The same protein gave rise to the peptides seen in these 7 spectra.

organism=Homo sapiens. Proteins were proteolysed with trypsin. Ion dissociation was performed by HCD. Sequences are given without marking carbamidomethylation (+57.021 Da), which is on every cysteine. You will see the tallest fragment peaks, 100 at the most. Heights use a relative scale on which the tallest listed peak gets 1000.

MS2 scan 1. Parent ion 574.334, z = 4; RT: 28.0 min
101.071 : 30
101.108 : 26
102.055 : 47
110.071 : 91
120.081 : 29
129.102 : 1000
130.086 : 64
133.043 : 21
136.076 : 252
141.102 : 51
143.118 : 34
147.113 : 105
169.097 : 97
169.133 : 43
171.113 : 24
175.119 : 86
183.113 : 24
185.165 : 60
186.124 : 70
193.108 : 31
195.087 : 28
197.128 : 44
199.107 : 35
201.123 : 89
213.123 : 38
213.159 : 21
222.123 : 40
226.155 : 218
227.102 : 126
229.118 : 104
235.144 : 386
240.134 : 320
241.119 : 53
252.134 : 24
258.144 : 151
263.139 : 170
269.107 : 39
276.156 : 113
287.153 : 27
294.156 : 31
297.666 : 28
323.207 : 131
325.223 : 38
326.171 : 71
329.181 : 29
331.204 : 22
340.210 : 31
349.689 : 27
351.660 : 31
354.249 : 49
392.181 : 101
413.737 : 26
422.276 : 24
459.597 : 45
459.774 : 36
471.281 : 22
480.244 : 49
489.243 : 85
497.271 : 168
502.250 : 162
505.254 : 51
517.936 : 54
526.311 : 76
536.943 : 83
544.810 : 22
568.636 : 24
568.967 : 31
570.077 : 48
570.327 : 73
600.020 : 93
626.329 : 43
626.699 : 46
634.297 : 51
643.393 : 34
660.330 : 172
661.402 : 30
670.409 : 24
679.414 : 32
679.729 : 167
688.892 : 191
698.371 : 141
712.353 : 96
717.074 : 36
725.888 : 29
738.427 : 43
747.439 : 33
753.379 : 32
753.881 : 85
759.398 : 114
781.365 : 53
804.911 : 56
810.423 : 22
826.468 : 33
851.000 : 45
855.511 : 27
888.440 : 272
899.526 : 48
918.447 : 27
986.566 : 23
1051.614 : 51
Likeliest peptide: KEPAAPPKVPEVPKKPVPEEK (prob. 99%)
Ion assignments: 147.113 [y(1)] | 276.156 [y(2)] | 502.250 [y(4)] | 698.371 [y(6)] | 349.689 [y(6)++] | 826.468 [y(7)] | 413.737 [y(7)++] | 1051.614 [y(9)] | 526.311 [y(9)++] | 688.892 [y(12)++] | 459.597 [y(12)+++] | 738.427 [y(13)++] | 851.000 [y(15)++] | 899.526 [y(16)++] | 600.020 [y(16)+++] | 679.729 [y(19)+++] | 258.144 [b(2)] | 497.271 [b(5)] | 297.666 [b(6)++] | 459.774 [b(9)++] | 129.102 [y(1)-H2O] | 130.086 [y(1)-NH3] | 240.134 [b(2)-H2O] | 241.119 [b(2)-NH3] | 169.097 [b(3)-H2O++] | 480.244 [b(5)-NH3] | 101.108 [a(1)] | 570.077 [p-NH3++++] | 323.207 [int(PPK)] | 325.223 [int(PKV)] | 326.171 [int(VPE)] | 354.249 [int(PKK)] | 422.276 [int(PPKV)] | 679.414 [int(PEVPKK)] | 102.055 [Imm-E] | 570.327 [p-NH3++++ M+1]

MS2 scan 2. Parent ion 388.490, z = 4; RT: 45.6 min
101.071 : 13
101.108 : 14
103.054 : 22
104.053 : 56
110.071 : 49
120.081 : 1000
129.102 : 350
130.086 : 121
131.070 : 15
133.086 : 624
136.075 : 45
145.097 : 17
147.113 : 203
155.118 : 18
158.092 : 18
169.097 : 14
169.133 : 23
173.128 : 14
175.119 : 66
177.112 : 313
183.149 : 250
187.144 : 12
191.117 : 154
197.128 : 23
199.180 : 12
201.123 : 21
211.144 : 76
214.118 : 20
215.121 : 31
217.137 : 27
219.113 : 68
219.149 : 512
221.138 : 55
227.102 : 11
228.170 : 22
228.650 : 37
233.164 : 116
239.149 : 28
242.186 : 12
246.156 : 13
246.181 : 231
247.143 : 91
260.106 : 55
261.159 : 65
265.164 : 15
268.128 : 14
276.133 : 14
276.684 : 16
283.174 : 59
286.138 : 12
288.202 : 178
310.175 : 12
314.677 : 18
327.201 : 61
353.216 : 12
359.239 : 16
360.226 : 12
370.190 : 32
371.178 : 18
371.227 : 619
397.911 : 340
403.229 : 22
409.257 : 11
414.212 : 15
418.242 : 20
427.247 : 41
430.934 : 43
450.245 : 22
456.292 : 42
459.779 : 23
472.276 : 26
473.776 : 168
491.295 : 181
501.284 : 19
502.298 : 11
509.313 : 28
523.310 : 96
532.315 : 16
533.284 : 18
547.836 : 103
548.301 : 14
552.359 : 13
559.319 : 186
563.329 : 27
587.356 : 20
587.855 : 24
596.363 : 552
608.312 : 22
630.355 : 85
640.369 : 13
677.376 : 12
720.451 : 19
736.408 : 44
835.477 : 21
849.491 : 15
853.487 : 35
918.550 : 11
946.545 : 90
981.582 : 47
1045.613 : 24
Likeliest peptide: LFVPIKGRPAPEVK (prob. 99%)
Ion assignments: 147.113 [y(1)] | 246.181 [y(2)] | 472.276 [y(4)] | 640.369 [y(6)] | 853.487 [y(8)] | 427.247 [y(8)++] | 981.582 [y(9)] | 491.295 [y(9)++] | 547.836 [y(10)++] | 596.363 [y(11)++] | 397.911 [y(11)+++] | 430.934 [y(12)+++] | 261.159 [b(2)] | 360.226 [b(3)] | 456.292 [b(8)++] | 129.102 [y(1)-H2O] | 130.086 [y(1)-NH3] | 228.170 [y(2)-H2O] | 835.477 [y(8)-H2O] | 418.242 [y(8)-H2O++] | 587.356 [y(11)-H2O++] | 587.855 [y(11)-NH3++] | 233.164 [a(2)] | 552.359 [int(PIKGR)] | 101.108 [Imm-K] | 120.081 [Imm-F]

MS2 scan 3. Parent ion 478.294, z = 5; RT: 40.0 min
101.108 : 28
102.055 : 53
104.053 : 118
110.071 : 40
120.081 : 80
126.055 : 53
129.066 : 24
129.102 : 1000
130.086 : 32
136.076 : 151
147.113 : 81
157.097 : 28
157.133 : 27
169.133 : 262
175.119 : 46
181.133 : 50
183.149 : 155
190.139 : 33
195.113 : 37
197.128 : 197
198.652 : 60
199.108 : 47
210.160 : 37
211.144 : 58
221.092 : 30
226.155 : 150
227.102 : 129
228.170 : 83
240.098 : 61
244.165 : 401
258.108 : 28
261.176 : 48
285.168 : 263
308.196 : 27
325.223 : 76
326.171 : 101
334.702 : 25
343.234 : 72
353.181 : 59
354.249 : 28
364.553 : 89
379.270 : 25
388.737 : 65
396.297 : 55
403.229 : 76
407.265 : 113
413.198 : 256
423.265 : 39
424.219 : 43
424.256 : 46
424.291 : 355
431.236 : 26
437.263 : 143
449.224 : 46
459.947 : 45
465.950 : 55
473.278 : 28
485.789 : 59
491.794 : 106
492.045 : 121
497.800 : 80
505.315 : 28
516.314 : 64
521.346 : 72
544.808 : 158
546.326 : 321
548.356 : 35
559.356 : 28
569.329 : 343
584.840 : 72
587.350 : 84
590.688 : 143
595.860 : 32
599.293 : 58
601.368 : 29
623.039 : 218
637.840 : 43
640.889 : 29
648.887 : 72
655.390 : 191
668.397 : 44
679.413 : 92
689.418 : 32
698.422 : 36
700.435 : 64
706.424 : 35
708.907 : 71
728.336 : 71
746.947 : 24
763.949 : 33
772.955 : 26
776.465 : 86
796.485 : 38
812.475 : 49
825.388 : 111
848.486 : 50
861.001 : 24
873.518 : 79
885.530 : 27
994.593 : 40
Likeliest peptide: KVPVPPPKKPEVPPTKVPEVPK (prob. 99%)
Ion assignments: 147.113 [y(1)] | 244.165 [y(2)] | 343.234 [y(3)] | 569.329 [y(5)] | 285.168 [y(5)++] | 668.397 [y(6)] | 334.702 [y(6)++] | 796.485 [y(7)] | 994.593 [y(9)] | 497.800 [y(9)++] | 546.326 [y(10)++] | 364.553 [y(10)+++] | 595.860 [y(11)++] | 708.907 [y(13)++] | 772.955 [y(14)++] | 885.530 [y(16)++] | 590.688 [y(16)+++] | 623.039 [y(17)+++] | 655.390 [y(18)+++] | 228.170 [b(2)] | 325.223 [b(3)] | 424.291 [b(4)] | 521.346 [b(5)] | 261.176 [b(5)++] | 129.102 [y(1)-H2O] | 130.086 [y(1)-NH3] | 226.155 [y(2)-H2O] | 587.350 [y(11)-NH3++] | 763.949 [y(14)-H2O++] | 210.160 [b(2)-H2O] | 211.144 [b(2)-NH3] | 308.196 [b(3)-NH3] | 407.265 [b(4)-NH3] | 601.368 [b(6)-NH3] | 698.422 [b(7)-NH3] | 101.108 [a(1)] | 396.297 [a(4)] | 326.171 [int(PEV)] | 354.249 [int(PKK)] | 424.256 [int(PPTK)] | 548.356 [int(PPPKK)] | 679.413 [int(PKKPEV)] | 102.055 [Imm-E]

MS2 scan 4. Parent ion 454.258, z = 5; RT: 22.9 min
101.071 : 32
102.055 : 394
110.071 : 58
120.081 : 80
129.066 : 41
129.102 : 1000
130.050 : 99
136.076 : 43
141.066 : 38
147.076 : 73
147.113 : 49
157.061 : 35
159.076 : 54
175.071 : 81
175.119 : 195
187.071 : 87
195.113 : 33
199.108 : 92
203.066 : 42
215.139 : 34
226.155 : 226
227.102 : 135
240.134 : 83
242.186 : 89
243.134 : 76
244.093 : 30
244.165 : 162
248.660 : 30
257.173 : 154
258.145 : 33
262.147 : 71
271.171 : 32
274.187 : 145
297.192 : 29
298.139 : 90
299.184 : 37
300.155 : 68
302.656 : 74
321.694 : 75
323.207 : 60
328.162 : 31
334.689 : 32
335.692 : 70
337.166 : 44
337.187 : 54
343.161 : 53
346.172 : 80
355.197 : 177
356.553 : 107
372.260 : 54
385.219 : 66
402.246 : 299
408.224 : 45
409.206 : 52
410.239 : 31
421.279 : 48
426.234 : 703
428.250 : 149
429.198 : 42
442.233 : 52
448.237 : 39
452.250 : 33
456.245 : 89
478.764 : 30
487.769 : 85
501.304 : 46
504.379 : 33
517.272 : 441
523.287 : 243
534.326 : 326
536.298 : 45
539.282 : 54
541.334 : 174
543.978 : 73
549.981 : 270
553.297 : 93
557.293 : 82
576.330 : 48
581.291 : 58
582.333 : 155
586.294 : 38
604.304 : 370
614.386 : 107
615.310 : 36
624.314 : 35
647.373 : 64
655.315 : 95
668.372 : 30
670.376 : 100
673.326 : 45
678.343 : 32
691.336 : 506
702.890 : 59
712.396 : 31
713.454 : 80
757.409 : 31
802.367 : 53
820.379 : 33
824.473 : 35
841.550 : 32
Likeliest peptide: KPEAPPPKEPEPEKVIEKPK (prob. 99%)
Ion assignments: 147.113 [y(1)] | 244.165 [y(2)] | 372.260 [y(3)] | 501.304 [y(4)] | 614.386 [y(5)] | 713.454 [y(6)] | 841.550 [y(7)] | 421.279 [y(7)++] | 534.326 [y(9)++] | 356.553 [y(9)+++] | 647.373 [y(11)++] | 824.473 [y(14)++] | 549.981 [y(14)+++] | 582.333 [y(15)+++] | 226.155 [b(2)] | 355.197 [b(3)] | 426.234 [b(4)] | 523.287 [b(5)] | 262.147 [b(5)++] | 487.769 [b(9)++] | 536.298 [b(10)++] | 129.102 [y(1)-H2O] | 299.184 [y(5)-NH3++] | 702.890 [y(12)-H2O++] | 337.187 [b(3)-H2O] | 408.224 [b(4)-H2O] | 409.206 [b(4)-NH3] | 478.764 [b(9)-H2O++] | 298.139 [int(PEA)] | 323.207 [int(PPK)] | 452.250 [int(PPKE)] | 581.291 [int(PKEPE)] | 678.343 [int(PPKEPE)] | 102.055 [Imm-E]

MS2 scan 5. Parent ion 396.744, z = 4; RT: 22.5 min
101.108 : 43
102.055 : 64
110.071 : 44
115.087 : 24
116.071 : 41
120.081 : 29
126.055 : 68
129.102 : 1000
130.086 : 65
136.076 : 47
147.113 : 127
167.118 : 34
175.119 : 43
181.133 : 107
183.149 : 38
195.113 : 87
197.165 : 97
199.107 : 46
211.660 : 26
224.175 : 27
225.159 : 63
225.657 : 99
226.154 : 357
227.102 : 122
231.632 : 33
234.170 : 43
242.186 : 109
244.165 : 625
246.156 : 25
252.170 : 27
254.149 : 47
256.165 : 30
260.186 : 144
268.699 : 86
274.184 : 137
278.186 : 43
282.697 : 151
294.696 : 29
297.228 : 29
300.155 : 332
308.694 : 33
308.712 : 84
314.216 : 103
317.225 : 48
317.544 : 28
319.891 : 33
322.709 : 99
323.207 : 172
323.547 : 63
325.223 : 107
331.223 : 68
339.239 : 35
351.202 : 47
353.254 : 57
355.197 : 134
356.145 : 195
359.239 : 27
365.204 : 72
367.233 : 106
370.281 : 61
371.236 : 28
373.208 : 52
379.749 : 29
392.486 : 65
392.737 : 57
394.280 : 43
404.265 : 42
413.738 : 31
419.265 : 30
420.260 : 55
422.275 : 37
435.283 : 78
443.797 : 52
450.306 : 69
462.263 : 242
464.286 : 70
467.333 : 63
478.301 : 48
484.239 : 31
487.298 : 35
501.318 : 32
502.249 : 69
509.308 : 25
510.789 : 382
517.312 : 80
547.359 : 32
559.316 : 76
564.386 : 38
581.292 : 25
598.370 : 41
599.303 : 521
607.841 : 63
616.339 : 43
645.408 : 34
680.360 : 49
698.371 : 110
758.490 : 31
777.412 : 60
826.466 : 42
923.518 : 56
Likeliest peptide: KLKPPPPKVPEEPK (prob. 99%)
Ion assignments: 147.113 [y(1)] | 244.165 [y(2)] | 373.208 [y(3)] | 502.249 [y(4)] | 599.303 [y(5)] | 300.155 [y(5)++] | 698.371 [y(6)] | 826.466 [y(7)] | 413.738 [y(7)++] | 923.518 [y(8)] | 462.263 [y(8)++] | 510.789 [y(9)++] | 559.316 [y(10)++] | 607.841 [y(11)++] | 242.186 [b(2)] | 370.281 [b(3)] | 467.333 [b(4)] | 234.170 [b(4)++] | 564.386 [b(5)] | 282.697 [b(5)++] | 331.223 [b(6)++] | 758.490 [b(7)] | 379.749 [b(7)++] | 443.797 [b(8)++] | 129.102 [y(1)-H2O] | 130.086 [y(1)-NH3] | 226.154 [y(2)-H2O] | 355.197 [y(3)-H2O] | 484.239 [y(4)-H2O] | 581.292 [y(5)-H2O] | 680.360 [y(6)-H2O] | 224.175 [b(2)-H2O] | 225.159 [b(2)-NH3] | 353.254 [b(3)-NH3] | 450.306 [b(4)-NH3] | 225.657 [b(4)-NH3++] | 547.359 [b(5)-NH3] | 274.184 [b(5)-NH3++] | 322.709 [b(6)-NH3++] | 371.236 [b(7)-NH3++] | 435.283 [b(8)-NH3++] | 101.108 [a(1)] | 392.486 [p-NH3++++] | 167.118 [int(PP-CO)] | 195.113 [int(PP)] | 199.107 [int(PE-CO)] | 227.102 [int(PE)] | 323.207 [int(KPP)] | 325.223 [int(PKV)] | 339.239 [int(LKP)] | 356.145 [int(PEE)] | 420.260 [int(KPPP)] | 422.275 [int(PPKV)] | 517.312 [int(PPPPK)] | 102.055 [Imm-E] | 392.737 [p-NH3++++ M+1]

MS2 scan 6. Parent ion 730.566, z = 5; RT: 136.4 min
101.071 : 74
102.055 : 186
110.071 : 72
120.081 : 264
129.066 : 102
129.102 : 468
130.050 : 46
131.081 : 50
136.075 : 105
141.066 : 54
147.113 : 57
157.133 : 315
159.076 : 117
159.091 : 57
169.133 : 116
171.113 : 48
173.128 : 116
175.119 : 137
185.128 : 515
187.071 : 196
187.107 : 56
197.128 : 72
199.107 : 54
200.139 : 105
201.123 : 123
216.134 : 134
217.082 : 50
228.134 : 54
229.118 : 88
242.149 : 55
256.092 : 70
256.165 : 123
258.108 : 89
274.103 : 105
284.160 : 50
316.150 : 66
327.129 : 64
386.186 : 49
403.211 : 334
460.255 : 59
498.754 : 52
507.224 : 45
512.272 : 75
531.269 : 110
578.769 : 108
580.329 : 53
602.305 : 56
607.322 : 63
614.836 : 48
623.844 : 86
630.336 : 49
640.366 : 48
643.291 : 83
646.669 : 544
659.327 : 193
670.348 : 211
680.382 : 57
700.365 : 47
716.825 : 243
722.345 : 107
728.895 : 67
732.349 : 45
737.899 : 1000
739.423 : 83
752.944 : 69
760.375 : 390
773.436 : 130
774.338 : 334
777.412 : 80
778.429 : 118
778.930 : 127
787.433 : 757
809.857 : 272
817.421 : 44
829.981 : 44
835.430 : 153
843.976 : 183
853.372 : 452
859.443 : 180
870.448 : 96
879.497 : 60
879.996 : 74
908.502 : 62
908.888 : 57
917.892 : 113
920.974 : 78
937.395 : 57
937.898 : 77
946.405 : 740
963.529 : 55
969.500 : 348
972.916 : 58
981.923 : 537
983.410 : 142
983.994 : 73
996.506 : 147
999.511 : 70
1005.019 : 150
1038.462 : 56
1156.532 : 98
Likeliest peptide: KSPFFDIKPVSIDVIAGESADFECHVTGAQPMR (prob. 90%)
Ion assignments: 175.119 [y(1)] | 403.211 [y(3)] | 531.269 [y(4)] | 602.305 [y(5)] | 659.327 [y(6)] | 760.375 [y(7)] | 859.443 [y(8)] | 996.506 [y(9)] | 498.754 [y(9)++] | 1156.532 [y(10)] | 578.769 [y(10)++] | 386.186 [y(10)+++] | 643.291 [y(11)++] | 716.825 [y(12)++] | 774.338 [y(13)++] | 809.857 [y(14)++] | 853.372 [y(15)++] | 917.892 [y(16)++] | 946.405 [y(17)++] | 981.923 [y(18)++] | 1038.462 [y(19)++] | 216.134 [b(2)] | 460.255 [b(4)] | 607.322 [b(5)] | 722.345 [b(6)] | 835.430 [b(7)] | 963.529 [b(8)] | 580.329 [b(10)++] | 623.844 [b(11)++] | 680.382 [b(12)++] | 737.899 [b(13)++] | 787.433 [b(14)++] | 843.976 [b(15)++] | 879.497 [b(16)++] | 908.888 [y(16)-H2O++] | 937.395 [y(17)-H2O++] | 937.898 [y(17)-NH3++] | 972.916 [y(18)-H2O++] | 199.107 [b(2)-NH3] | 817.421 [b(7)-H2O] | 614.836 [b(11)-H2O++] | 728.895 [b(13)-H2O++] | 778.429 [b(14)-H2O++] | 129.066 [int(AG)] | 131.081 [int(SA-CO)] | 141.066 [int(SA-H2O)] | 157.133 [int(IA-CO)] | 159.076 [int(SA)] | 169.133 [int(PV-CO)] | 173.128 [int(SI-CO)] | 185.128 [int(IA)] | 187.071 [int(GE)] | 187.107 [int(VS)] | 197.128 [int(PV)] | 201.123 [int(SI)] | 217.082 [int(ES)] | 229.118 [int(DI)] | 242.149 [int(IAG)] | 256.092 [int(GES-H2O)] | 258.108 [int(AGE)] | 274.103 [int(GES)] | 284.160 [int(PVS)] | 316.150 [int(SID)] | 507.224 [int(PFFD)] | 512.272 [int(PVSID)] | 101.071 [Imm-Q] | 102.055 [Imm-E] | 110.071 [Imm-H] | 120.081 [Imm-F] | 778.930 [b(14)-H2O++ M+1] | 879.996 [b(16)++ M+1]

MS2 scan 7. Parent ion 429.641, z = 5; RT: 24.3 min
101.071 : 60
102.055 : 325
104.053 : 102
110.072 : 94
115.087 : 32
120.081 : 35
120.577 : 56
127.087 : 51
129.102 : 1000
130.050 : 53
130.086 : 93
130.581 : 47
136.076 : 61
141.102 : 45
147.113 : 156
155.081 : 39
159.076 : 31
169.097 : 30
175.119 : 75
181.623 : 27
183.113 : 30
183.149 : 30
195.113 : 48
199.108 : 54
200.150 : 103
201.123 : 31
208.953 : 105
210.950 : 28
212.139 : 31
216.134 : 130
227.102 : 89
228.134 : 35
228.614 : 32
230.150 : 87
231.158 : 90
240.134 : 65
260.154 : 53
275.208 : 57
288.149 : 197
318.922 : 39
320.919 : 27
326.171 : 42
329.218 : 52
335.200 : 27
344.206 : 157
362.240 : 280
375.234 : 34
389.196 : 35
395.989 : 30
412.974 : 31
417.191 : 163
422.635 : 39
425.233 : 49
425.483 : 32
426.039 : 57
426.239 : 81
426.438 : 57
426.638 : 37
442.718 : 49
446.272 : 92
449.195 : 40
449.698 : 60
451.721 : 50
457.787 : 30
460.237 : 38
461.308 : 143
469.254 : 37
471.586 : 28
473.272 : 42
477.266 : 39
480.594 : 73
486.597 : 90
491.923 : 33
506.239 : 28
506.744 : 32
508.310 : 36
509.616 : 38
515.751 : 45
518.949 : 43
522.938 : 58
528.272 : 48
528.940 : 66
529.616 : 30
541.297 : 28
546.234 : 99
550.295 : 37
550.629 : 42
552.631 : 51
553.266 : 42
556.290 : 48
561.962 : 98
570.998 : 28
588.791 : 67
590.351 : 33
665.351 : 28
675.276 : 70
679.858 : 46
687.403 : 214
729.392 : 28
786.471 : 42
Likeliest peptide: RMEEEKVQVTKVPEVSKK (prob. 99%)
Ion assignments: 147.113 [y(1)] | 275.208 [y(2)] | 362.240 [y(3)] | 181.623 [y(3)++] | 461.308 [y(4)] | 231.158 [y(4)++] | 590.351 [y(5)] | 687.403 [y(6)] | 344.206 [y(6)++] | 786.471 [y(7)] | 457.787 [y(8)++] | 508.310 [y(9)++] | 288.149 [b(2)] | 417.191 [b(3)] | 546.234 [b(4)] | 675.276 [b(5)] | 451.721 [b(7)++] | 515.751 [b(8)++] | 679.858 [b(11)++] | 729.392 [b(12)++] | 486.597 [b(12)+++] | 518.949 [b(13)+++] | 561.962 [b(14)+++] | 129.102 [y(1)-H2O] | 130.086 [y(1)-NH3] | 335.200 [y(6)-H2O++] | 442.718 [b(7)-H2O++] | 506.744 [b(8)-H2O++] | 260.154 [a(2)] | 389.196 [a(3)] | 426.039 [p-H2O^5] | 426.239 [p-NH3^5] | 326.171 [int(VPE)] | 329.218 [int(VTK)] | 541.297 [int(PEVSK)] | 101.071 [Imm-Q] | 102.055 [Imm-E] | 104.053 [Imm-M] | 426.438 [p-NH3^5 M+1] | 426.638 [p-NH3^5 M+2]

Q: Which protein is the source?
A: Titin (TTN, Q8WZ42).